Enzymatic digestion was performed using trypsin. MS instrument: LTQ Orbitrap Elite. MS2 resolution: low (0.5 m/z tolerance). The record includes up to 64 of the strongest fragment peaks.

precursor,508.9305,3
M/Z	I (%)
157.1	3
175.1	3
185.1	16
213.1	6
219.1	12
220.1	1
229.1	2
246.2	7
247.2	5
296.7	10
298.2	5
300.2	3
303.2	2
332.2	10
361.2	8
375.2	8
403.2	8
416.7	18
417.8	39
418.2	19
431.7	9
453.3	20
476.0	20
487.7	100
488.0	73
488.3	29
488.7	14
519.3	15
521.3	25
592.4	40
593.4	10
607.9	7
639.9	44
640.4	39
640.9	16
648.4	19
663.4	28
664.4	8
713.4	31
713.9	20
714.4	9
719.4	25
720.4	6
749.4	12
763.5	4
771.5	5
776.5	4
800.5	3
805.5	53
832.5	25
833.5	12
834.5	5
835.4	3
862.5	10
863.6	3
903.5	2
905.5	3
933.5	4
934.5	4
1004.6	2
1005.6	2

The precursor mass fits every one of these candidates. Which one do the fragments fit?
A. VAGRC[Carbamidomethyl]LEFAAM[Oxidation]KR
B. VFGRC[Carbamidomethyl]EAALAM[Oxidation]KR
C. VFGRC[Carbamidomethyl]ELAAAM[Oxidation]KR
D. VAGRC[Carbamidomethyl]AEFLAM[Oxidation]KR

C

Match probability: 99%
Peak annotations: 639.9 (y11++); 592.4 (y5+); 713.4 (y12++); 663.4 (y6+); 521.3 (y4+); 453.3 (y8++); 749.4 (b6+); 219.1 (a2+); 862.5 (b7+); 593.4 (y5+ isotope); 332.2 (y6++); 296.7 (y5++ or y8-H2O+++); 431.7 (b7++); 664.4 (y6+ isotope); 375.2 (b6++); 776.5 (y7+); 933.5 (b8+); 175.1 (y1+); 905.5 (y8+); 863.6 (b7+ isotope); 1004.6 (b9+); 303.2 (y2+); 1005.6 (b9+ isotope)